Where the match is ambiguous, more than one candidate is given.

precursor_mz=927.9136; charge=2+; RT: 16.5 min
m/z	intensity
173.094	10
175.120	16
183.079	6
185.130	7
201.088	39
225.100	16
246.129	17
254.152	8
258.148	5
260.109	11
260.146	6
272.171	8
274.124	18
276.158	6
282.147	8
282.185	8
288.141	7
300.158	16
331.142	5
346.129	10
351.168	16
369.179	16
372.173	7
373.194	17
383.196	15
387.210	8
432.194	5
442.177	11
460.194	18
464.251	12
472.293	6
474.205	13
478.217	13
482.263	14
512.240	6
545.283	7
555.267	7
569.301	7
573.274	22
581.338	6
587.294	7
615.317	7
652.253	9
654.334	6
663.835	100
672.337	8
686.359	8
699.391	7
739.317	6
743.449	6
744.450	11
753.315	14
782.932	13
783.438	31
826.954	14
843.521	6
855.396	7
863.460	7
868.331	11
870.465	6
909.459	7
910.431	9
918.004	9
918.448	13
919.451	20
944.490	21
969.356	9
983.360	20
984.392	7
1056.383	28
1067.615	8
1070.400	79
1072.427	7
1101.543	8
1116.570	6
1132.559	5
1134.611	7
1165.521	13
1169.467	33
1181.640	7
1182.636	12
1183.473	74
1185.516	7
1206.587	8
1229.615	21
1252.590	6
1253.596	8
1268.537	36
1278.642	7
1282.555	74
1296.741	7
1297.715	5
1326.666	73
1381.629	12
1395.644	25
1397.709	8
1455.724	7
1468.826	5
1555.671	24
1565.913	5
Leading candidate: EAVC[Carbamidomethyl]IVLSDDTC[Propionamide]SDEK, very likely
Modified residues: carbamidomethylation on C4 and propionamide on C12
Formula: C74H123N19O32S2
Monoisotopic mass: 1853.8023 Da
Mass error: +5.6 ppm
Explained intensity: 36%
Bond coverage: 12 of 15
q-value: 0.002
Protein's organism: Homo sapiens
Order taken from the database: E1-A2, S13-D14, E15-K16
What each peak is: 1070.400 (y9), 1282.555 (y11), 1183.473 (y10), 201.088 (b2), 1395.644 (y12), 1555.671 (y13), 573.274 (b5), 983.360 (y8), 460.194 (b4), 373.194 (int(VC[Carbamidomethyl]I)), 300.158 (b3), 753.315 (y6), 478.217 (y4), 442.177 (b4-H2O), 868.331 (y7), 173.094 (a2), 652.253 (y5), 282.147 (b3-H2O), 672.337 (b6), 555.267 (b5-H2O), 545.283 (a5), 183.079 (b2-H2O), 276.158 (y2), 654.334 (b6-H2O), 258.148 (y2-H2O), 432.194 (a4)

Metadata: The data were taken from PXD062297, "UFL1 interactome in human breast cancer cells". The sample originates from Homo sapiens. The sample: strain: MDA-MB-231; material: cells; genotype: stable expression of Flag-UFL1; treatment: MG132; anti-Flag pull-down of Flag-UFL1; time: 6 h MG132; extract: anti-Flag immunoprecipitate, in-gel tryptic digest. Peptides were produced with trypsin as the protease. Spectra were recorded on Q Exactive using HCD fragmentation.